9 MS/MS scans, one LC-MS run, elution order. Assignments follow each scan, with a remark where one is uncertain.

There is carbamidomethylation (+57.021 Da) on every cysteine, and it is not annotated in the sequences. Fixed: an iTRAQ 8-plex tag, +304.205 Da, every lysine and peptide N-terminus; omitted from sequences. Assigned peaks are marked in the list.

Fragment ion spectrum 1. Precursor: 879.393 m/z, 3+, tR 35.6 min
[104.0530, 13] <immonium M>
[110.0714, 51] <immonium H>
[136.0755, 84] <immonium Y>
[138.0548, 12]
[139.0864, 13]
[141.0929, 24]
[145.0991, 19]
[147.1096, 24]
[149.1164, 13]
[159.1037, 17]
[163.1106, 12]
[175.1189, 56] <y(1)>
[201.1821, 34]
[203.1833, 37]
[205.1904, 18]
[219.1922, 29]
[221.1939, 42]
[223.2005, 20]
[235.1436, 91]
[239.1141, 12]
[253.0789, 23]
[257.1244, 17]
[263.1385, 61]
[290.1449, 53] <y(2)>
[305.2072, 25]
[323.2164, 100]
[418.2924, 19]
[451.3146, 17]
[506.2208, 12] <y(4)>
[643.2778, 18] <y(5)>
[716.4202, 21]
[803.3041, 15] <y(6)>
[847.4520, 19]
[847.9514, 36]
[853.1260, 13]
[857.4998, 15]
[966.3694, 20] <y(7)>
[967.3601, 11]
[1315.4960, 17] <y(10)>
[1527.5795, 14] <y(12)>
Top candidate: YVMPSINPDGYEYCHTDDR
Reliability: 0.90

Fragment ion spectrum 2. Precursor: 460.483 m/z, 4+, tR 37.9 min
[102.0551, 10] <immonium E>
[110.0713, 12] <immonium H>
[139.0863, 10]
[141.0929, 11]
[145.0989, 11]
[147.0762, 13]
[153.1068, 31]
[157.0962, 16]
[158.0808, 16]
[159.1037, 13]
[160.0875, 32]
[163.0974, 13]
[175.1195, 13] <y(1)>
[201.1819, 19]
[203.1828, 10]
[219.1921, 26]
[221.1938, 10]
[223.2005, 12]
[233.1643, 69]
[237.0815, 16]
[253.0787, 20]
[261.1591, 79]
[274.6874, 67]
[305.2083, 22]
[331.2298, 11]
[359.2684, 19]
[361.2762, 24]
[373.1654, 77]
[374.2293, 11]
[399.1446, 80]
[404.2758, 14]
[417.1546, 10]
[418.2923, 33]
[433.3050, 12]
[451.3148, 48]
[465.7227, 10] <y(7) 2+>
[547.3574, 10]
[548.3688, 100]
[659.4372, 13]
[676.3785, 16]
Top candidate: SFLCPHEEVFNR
Reliability: 0.25
Next best: SSVVM[Oxidation]CSNAGHGRR isolated at M+1 [0.10]; something else [0.65]
Another sequence also explains some of the peaks.

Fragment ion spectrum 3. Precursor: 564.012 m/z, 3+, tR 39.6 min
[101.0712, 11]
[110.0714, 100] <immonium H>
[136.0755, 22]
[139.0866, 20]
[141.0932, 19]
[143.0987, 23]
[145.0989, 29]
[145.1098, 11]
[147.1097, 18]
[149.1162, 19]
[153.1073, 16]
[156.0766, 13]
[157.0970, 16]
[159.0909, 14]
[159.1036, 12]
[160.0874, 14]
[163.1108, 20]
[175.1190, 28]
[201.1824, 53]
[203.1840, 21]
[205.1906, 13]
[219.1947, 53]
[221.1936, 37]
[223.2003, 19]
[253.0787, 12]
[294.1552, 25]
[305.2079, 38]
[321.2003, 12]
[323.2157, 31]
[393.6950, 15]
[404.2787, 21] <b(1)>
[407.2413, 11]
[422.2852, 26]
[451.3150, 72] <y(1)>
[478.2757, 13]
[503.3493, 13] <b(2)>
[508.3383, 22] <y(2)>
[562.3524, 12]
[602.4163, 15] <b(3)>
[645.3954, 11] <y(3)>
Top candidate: VVVIGAMAHGK
Reliability: 0.99

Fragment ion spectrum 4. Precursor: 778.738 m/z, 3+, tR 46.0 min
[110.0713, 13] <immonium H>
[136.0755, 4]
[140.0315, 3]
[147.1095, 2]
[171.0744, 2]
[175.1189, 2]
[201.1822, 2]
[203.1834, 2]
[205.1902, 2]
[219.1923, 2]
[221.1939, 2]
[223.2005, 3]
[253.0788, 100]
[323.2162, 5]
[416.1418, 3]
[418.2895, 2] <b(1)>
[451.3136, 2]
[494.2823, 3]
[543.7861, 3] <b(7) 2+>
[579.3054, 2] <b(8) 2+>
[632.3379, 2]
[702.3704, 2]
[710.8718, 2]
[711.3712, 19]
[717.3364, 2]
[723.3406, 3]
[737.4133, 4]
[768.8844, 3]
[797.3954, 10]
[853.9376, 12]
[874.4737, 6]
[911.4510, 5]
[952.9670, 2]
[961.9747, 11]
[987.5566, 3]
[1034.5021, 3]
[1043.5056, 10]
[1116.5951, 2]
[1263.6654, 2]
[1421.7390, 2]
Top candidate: ISEVTHDAIHGLVDNSHVS
Reliability: 0.45
Next best: YVGEGARMVRELFEM[Oxidation]AR [0.15]; something else [0.40]
Another sequence also explains some of the peaks.

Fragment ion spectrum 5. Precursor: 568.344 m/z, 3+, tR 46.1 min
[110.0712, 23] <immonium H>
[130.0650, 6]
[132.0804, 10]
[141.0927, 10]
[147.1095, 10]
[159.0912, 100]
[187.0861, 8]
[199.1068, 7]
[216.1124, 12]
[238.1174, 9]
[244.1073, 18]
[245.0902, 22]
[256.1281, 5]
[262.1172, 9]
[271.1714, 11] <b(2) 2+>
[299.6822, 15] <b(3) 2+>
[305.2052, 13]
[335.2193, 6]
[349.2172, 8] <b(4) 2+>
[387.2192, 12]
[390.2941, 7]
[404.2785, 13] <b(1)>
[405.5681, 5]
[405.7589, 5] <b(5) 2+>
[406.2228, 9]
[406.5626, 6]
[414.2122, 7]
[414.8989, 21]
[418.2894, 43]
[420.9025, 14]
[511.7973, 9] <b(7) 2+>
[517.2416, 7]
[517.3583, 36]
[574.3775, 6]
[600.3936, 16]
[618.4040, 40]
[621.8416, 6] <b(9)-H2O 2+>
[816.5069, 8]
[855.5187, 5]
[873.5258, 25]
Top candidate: VHGVIPDHTLVLV
Reliability: 0.40
Next best: something else [0.60]

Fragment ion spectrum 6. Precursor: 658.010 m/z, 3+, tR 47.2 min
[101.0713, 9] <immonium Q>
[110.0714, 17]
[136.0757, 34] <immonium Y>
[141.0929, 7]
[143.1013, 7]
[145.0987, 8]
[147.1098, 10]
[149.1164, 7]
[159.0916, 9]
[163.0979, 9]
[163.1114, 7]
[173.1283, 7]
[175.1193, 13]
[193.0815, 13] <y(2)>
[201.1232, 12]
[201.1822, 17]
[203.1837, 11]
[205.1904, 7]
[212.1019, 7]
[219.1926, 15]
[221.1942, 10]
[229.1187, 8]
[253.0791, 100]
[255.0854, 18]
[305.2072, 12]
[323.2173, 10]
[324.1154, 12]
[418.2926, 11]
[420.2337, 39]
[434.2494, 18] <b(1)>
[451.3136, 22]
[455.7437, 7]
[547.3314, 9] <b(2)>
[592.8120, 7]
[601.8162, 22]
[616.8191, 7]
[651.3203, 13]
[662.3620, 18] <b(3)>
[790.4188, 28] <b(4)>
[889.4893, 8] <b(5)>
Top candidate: ELDQVTGAGYQTVLSS
Reliability: 0.85
Next best: something else [0.15]

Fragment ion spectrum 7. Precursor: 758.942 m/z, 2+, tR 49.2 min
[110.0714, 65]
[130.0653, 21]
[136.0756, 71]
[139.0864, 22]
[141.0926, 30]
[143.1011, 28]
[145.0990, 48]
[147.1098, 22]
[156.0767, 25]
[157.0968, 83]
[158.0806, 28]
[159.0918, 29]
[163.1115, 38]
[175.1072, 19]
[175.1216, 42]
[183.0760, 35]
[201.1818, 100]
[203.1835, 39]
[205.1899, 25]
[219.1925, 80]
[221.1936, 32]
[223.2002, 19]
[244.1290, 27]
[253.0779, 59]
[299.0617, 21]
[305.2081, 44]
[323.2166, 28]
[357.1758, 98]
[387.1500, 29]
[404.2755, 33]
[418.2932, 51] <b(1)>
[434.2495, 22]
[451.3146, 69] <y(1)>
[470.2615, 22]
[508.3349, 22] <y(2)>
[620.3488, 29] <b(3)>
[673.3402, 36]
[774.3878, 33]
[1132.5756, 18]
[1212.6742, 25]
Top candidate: LSDFLEGK
Reliability: 0.35
Next best: something else [0.65]

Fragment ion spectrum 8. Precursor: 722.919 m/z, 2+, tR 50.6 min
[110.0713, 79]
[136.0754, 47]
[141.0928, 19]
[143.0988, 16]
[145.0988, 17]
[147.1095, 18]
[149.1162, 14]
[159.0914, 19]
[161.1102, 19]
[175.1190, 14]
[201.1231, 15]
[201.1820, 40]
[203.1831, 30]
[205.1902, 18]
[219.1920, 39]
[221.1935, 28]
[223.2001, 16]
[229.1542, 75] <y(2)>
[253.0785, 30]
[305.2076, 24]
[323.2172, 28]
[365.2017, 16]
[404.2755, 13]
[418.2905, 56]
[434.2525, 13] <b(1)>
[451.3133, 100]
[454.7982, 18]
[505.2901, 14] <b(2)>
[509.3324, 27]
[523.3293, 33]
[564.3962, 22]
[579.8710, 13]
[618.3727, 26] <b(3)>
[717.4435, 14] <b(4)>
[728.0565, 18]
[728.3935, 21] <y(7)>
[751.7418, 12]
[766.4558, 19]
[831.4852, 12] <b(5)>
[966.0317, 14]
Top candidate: EAIVNASNLPL
Reliability: 0.99

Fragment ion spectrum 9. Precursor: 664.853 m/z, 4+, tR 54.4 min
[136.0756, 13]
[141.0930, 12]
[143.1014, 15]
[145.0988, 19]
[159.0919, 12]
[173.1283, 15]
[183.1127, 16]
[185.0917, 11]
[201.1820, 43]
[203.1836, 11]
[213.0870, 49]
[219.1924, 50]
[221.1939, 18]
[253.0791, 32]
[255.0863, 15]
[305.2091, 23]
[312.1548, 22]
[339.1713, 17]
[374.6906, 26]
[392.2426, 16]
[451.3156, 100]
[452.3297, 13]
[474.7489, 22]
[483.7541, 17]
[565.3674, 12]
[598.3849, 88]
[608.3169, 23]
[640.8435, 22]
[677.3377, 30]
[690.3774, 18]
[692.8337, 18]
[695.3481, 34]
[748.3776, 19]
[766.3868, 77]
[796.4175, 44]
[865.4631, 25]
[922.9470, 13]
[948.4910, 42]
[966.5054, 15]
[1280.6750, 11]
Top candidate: unidentified

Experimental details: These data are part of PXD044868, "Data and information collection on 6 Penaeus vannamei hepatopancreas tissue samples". The material is from Penaeus vannamei. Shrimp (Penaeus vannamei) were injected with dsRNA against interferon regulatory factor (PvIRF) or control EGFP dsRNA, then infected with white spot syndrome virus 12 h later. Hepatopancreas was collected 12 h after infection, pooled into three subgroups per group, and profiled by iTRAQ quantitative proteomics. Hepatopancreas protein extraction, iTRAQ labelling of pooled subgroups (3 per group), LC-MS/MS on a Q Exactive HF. Sample conditions: material: hepatopancreas; treatment: white spot syndrome virus infection; time: 12 h post infection. The protease here was trypsin. The mass spectrometer was Q Exactive HF.